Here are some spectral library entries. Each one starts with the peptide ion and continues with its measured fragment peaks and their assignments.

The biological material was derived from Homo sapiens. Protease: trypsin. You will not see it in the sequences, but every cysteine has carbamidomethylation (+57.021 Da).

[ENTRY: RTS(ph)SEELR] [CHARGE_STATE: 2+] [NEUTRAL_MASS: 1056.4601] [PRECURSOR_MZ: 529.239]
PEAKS
mz[288.201] = 8 "y2"
mz[327.174] = 2 "b3-H3PO4"
mz[417.239] = 1
mz[417.250] = 2 "y3"
mz[449.227] = 2
mz[449.720] = 1
mz[458.236] = 28
mz[462.727] = 3
mz[465.245] = 3
mz[471.243] = 12
mz[471.738] = 13
mz[472.230] = 2
mz[480.249] = 100 "prec-H3PO4 2+"
mz[489.254] = 29
mz[499.717] = 1
mz[507.224] = 1
mz[520.232] = 6 "prec-H2O 2+"
mz[520.722] = 3 "prec-NH3 2+"
mz[543.253] = 2 "b5-H3PO4"
mz[547.289] = 1
mz[600.277] = 2
mz[628.264] = 1
mz[628.278] = 1
mz[633.311] = 1
mz[633.325] = 8 "y5"
mz[641.229] = 3 "b5"
mz[643.310] = 1
mz[644.293] = 3
mz[654.285] = 1
mz[662.314] = 1
mz[672.299] = 8 "b6-H3PO4"
mz[673.286] = 2
mz[690.304] = 2
mz[690.325] = 1
mz[691.309] = 3
mz[702.341] = 5 "y6-H3PO4"
mz[752.265] = 1 "b6-H2O"
mz[759.367] = 2
mz[770.274] = 11 "b6"
mz[771.288] = 1
mz[785.380] = 5 "b7-H3PO4"
mz[800.322] = 2 "y6"
mz[803.392] = 5 "y7-H3PO4"
mz[831.387] = 1
mz[855.354] = 1
mz[856.411] = 2
mz[883.352] = 3 "b7"
mz[902.358] = 2
How sure: 95%

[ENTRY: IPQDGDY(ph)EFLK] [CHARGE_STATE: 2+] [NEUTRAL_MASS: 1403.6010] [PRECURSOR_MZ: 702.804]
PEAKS
mz[297.149] = 3
mz[339.200] = 4 "b3"
mz[345.095] = 3
mz[454.226] = 6 "b4"
mz[541.262] = 5
mz[541.287] = 1
mz[543.782] = 3
mz[587.246] = 2
mz[597.273] = 3
mz[597.741] = 3 "y9 2+"
mz[602.743] = 2
mz[618.334] = 4
mz[622.316] = 3
mz[629.751] = 4
mz[633.334] = 3
mz[637.259] = 8 "y10-H2O 2+"
mz[637.289] = 4
mz[637.750] = 4 "y10-NH3 2+"
mz[642.148] = 5
mz[646.269] = 100 "y10 2+"
mz[646.589] = 1
mz[646.853] = 4
mz[648.969] = 1
mz[651.524] = 2
mz[664.201] = 1
mz[674.308] = 5
mz[679.803] = 4
mz[690.292] = 3
mz[692.250] = 1
mz[693.201] = 2
mz[693.801] = 5 "prec-H2O 2+"
mz[709.601] = 1
mz[753.167] = 2
mz[765.396] = 2
mz[765.412] = 3
mz[779.329] = 1
mz[779.340] = 7 "y5"
mz[822.342] = 4
mz[863.372] = 2
mz[877.344] = 3 "y6-NH3"
mz[951.379] = 3 "y7"
mz[970.313] = 3
mz[972.387] = 2
mz[972.418] = 2
mz[988.342] = 3
mz[989.410] = 2
mz[990.422] = 2
mz[998.337] = 3
mz[998.349] = 2 "b8"
mz[998.359] = 2
mz[1004.335] = 3
mz[1032.344] = 2
mz[1032.395] = 3
mz[1049.370] = 2 "y8-NH3"
mz[1066.405] = 4
mz[1066.418] = 2 "y8"
mz[1066.428] = 2
mz[1067.422] = 3
mz[1145.389] = 1
mz[1145.426] = 4 "b9"
mz[1161.505] = 3
mz[1161.538] = 3
mz[1163.437] = 2
mz[1176.466] = 3 "y9-H2O"
mz[1177.265] = 2
mz[1177.445] = 7 "y9-NH3"
mz[1187.793] = 1
mz[1194.465] = 2 "y9"
mz[1194.480] = 3
mz[1195.448] = 3
mz[1258.503] = 3 "b10"
mz[1292.544] = 2
How sure: 90%

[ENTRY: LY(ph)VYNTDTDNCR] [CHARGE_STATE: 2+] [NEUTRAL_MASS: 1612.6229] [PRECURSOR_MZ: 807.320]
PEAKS
mz[277.159] = 12
mz[312.198] = 8
mz[329.199] = 9
mz[330.137] = 8
mz[332.156] = 10
mz[334.135] = 7
mz[357.121] = 61 "b2"
mz[357.131] = 11
mz[452.181] = 9
mz[456.189] = 100 "b3"
mz[457.183] = 8
mz[464.185] = 10
mz[472.426] = 7
mz[481.246] = 14
mz[502.246] = 10
mz[503.255] = 10
mz[516.186] = 7
mz[534.167] = 11
mz[547.190] = 10 "y4-NH3"
mz[548.219] = 7
mz[564.222] = 21 "y4"
mz[590.284] = 6
mz[591.253] = 10
mz[591.261] = 14 "a4"
mz[592.276] = 6
mz[605.174] = 7
mz[611.240] = 12
mz[611.250] = 8
mz[611.262] = 11
mz[619.250] = 12 "b4"
mz[619.259] = 19
mz[629.298] = 10
mz[629.769] = 11
mz[653.262] = 6
mz[665.271] = 22 "y5"
mz[665.281] = 6
mz[666.137] = 11
mz[669.241] = 11
mz[670.289] = 8
mz[674.198] = 7
mz[695.259] = 9
mz[705.296] = 20
mz[716.265] = 9 "b5-NH3"
mz[716.302] = 10
mz[733.306] = 8 "b5"
mz[740.789] = 10
mz[740.800] = 6
mz[745.769] = 10
mz[749.251] = 11
mz[750.295] = 12
mz[750.774] = 13 "y11 2+"
mz[757.317] = 29
mz[757.329] = 11
mz[757.832] = 14
mz[760.060] = 6
mz[780.293] = 24 "y6"
mz[781.776] = 8
mz[785.294] = 7
mz[789.794] = 8
mz[791.335] = 10
mz[791.535] = 9
mz[797.298] = 11
mz[798.294] = 12
mz[798.317] = 17 "prec-H2O 2+"
mz[798.799] = 17
mz[798.810] = 39 "prec-NH3 2+"
mz[798.946] = 11
mz[799.305] = 65 "prec-NH3 2+ isotope"
mz[818.364] = 8
mz[821.318] = 9
mz[864.321] = 11 "y7-NH3"
mz[881.339] = 15 "y7"
mz[881.353] = 13
mz[882.367] = 10
mz[914.331] = 12
mz[914.352] = 8
mz[930.334] = 6
mz[979.364] = 6
mz[995.363] = 8
mz[995.390] = 70 "y8"
mz[995.422] = 8
mz[996.407] = 12
mz[1001.366] = 9
mz[1018.455] = 11
mz[1018.522] = 7
mz[1115.431] = 9
mz[1116.401] = 10
mz[1117.424] = 6
mz[1125.375] = 7
mz[1142.421] = 6
mz[1158.459] = 26 "y9"
mz[1158.475] = 8
mz[1169.442] = 10
mz[1240.481] = 9 "y10-NH3"
mz[1257.505] = 7
mz[1257.522] = 32 "y10"
mz[1259.568] = 9
mz[1279.458] = 8
mz[1280.503] = 6
mz[1337.464] = 8
How sure: 99%

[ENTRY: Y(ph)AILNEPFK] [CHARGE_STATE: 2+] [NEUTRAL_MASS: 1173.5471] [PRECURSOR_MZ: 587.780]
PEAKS
mz[216.043] = 5 "a1"
mz[288.080] = 4
mz[294.181] = 6 "y2"
mz[298.048] = 3
mz[315.075] = 4 "b2"
mz[391.233] = 5 "y3"
mz[392.241] = 3
mz[394.819] = 1
mz[400.164] = 18 "a3"
mz[428.161] = 16 "b3"
mz[428.173] = 5
mz[437.416] = 8
mz[462.806] = 4
mz[470.227] = 2
mz[492.174] = 4
mz[498.727] = 2
mz[520.272] = 3 "y4"
mz[551.066] = 1
mz[569.738] = 3
mz[573.309] = 3
mz[599.280] = 3
mz[617.294] = 7 "y5-NH3"
mz[618.329] = 3
mz[627.284] = 2
mz[634.309] = 2
mz[634.324] = 29 "y5"
mz[635.314] = 4
mz[655.313] = 3
mz[671.245] = 3
mz[725.280] = 3
mz[729.405] = 2 "y6-H2O"
mz[730.135] = 1
mz[730.370] = 3 "y6-NH3"
mz[730.389] = 4
mz[739.318] = 3
mz[747.377] = 2
mz[747.406] = 100 "y6"
mz[747.509] = 3
mz[747.555] = 2
mz[747.812] = 1
mz[748.430] = 5
mz[749.403] = 3
mz[758.381] = 4
mz[784.418] = 1
mz[785.419] = 3
mz[804.462] = 3
mz[815.454] = 3
mz[842.484] = 3 "y7-H2O"
mz[860.326] = 1
mz[860.490] = 18 "y7"
mz[861.510] = 2
mz[861.534] = 3
mz[914.505] = 3 "y8-NH3"
mz[931.534] = 8 "y8"
mz[931.584] = 3
mz[933.517] = 2
mz[936.113] = 2
mz[941.525] = 4
mz[991.768] = 1
mz[1008.172] = 1
mz[1069.435] = 1
How sure: 99%